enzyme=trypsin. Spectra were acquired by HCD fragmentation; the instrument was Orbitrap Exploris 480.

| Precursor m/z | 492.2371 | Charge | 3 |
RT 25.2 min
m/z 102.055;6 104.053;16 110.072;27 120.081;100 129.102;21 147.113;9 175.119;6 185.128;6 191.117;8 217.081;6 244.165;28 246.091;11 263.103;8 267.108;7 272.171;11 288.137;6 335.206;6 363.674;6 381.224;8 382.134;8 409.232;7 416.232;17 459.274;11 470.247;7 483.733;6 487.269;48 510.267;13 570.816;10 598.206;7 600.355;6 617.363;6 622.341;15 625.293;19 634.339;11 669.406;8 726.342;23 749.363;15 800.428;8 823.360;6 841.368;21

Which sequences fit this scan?
KGMVAFDTDEHPK (0.99)

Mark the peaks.
147.113 [y1]; 244.165 [y2]; 381.224 [y3]; 191.117 [y3(2+)]; 510.267 [y4]; 625.293 [y5]; 726.342 [y6]; 363.674 [y6(2+)]; 841.368 [y7]; 416.232 [b4]; 487.269 [b5]; 634.339 [b6]; 749.363 [b7]; 129.102 [y1-18]; 823.360 [y7-18]; 470.247 [b5-17]; 459.274 [a5]; 217.081 [int(DT)]; 263.103 [int(FD)]; 267.108 [int(EH)]; 288.137 [int(GMV)]; 382.134 [int(DEH)]; 102.055 [imm E]; 104.053 [imm M]; 110.072 [imm H]; 120.081 [imm F]

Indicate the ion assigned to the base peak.
The signal at m/z 120.081 corresponds to imm F, namely the immonium ion of phenylalanine.

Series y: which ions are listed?
y1, y2, y3, y4, y5, y6 and y7.